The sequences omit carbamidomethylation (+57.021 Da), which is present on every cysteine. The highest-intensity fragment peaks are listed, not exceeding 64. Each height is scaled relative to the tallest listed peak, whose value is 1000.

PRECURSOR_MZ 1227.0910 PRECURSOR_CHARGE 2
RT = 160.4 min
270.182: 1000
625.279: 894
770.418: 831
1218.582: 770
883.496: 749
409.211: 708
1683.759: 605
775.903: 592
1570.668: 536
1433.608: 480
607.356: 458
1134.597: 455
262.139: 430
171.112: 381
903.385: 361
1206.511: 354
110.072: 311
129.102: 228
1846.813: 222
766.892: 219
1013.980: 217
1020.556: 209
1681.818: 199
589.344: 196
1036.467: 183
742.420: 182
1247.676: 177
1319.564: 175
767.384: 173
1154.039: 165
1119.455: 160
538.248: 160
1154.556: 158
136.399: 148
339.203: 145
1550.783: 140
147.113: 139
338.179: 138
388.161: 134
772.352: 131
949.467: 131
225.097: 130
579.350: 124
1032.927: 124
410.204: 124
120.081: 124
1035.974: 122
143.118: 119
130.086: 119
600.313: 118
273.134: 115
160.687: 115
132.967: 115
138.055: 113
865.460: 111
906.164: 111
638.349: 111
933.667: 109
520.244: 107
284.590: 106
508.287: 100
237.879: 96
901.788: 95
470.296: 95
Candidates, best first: {"AVVLSHYIHNLSSEMFSEFDK": 0.99}
PTMs: none
Molecular formula: C111H165N27O34S
Error: -2.4 ppm
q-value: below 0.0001
From protein: Prolactin (PRL, P01236)
Protein's organism: Homo sapiens
Order taken from the database: A1-V2, S13-E14
Assignments: 270.182 b3 | 625.279 y5 | 770.418 b7 | 1218.582 precursor-NH3++ | 883.496 b8 | 409.211 y3 | 1683.759 y14 | 775.903 b14++ | 1570.668 y13 | 1433.608 y12 | 607.356 b6 | 1134.597 b10 | 262.139 y2 | 171.112 b2 | 903.385 y7 | 1206.511 y10 | 110.072 Imm-H | 129.102 y1-H2O | 1846.813 y15 | 766.892 b14-H2O++ | 1013.980 b18-H2O++ | 1020.556 b9 | 1681.818 b15 | 589.344 b6-H2O | 1036.467 y17++ isotope | 742.420 a7 | 1247.676 b11 | 1319.564 y11 | 767.384 b14-NH3++ | 1154.039 b20++ | 1119.455 y9 | 538.248 y4 | 1550.783 b14 | 147.113 y1 | 338.179 internal-LSH | 388.161 internal-SHY | 772.352 y6 | 949.467 b17-H2O++ | 225.097 internal-SH | 120.081 Imm-F | 1035.974 y17++ | 143.118 a2 | 130.086 y1-NH3 | 520.244 y4-H2O | 470.296 b5

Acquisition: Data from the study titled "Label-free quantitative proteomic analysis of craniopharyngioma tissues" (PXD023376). Species sampled: Homo sapiens. Recorded for this sample: material: tumor tissue; clinical group: adamantinomatous craniopharyngioma. Cleavage enzyme: trypsin. Note that the data were acquired on Q Exactive Plus with HCD fragmentation.